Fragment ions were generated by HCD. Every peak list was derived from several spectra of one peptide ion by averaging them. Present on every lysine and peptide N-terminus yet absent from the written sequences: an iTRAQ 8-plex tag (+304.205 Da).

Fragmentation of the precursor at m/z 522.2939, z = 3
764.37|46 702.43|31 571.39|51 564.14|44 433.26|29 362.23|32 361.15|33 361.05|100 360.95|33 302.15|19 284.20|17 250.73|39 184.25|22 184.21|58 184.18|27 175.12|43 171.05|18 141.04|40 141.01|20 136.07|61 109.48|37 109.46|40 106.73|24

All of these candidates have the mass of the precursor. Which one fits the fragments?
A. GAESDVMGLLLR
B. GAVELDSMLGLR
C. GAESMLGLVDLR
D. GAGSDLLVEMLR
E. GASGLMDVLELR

Chosen: A (GAESDVMGLLLR).

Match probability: 0.99
Assignments:
ion	m/z
y1	175.12
internal-GLL	284.20
internal-MGL	302.15
b1	362.23
b2	433.26
y5	571.39
y6	702.43
b5	764.37